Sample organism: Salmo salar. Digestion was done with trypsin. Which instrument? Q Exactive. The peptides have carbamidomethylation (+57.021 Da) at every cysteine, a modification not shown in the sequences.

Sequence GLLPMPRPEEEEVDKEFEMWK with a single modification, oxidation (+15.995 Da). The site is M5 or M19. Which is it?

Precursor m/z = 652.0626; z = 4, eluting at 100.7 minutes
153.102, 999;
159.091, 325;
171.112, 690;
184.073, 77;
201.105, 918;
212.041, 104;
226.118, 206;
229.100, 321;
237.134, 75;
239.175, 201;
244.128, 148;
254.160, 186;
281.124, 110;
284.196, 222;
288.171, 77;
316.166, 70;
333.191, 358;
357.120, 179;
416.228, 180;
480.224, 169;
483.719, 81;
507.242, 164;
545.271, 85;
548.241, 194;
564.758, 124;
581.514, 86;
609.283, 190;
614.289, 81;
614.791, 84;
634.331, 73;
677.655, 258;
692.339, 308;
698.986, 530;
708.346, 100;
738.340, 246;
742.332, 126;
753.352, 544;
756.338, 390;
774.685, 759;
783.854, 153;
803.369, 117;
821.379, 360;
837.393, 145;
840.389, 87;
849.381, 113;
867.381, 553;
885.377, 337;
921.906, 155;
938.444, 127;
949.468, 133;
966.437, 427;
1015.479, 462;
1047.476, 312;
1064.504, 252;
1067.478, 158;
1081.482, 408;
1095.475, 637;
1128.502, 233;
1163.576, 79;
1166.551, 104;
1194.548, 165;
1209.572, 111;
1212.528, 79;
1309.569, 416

Site assignment: M19 (GLLPMPRPEEEEVDKEFEM(ox)WK). When tested against y5 at 756.338, y6 at 885.377 and y16^2+ at 1047.476, the placement at M19 holds and the placement at M5 does not.

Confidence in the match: 0.99
Identified fragments: {"b2-H2O": 153.102, "immonium W": 159.091, "b2": 171.112, "b3": 284.196, "y2-NH3": 316.166, "y2": 333.191, "y3-CH4SO": 416.228, "y3": 480.224, "y7^2+": 507.242, "y4-CH4SO": 545.271, "y8^2+": 564.758, "y9^2+": 614.289, "y9^2+ M+1": 614.791, "y5-CH4SO": 692.339, "PMPRPE internal": 708.346, "PRPEEE internal": 738.340, "y17^3+": 742.332, "y5": 756.338, "y18^3+": 774.685, "y6-CH4SO": 821.379, "y6": 885.377, "y16-CH4SO^2+": 1015.479, "y16^2+": 1047.476, "y8-CH4SO": 1064.504, "y8": 1128.502, "y9-CH4SO": 1163.576}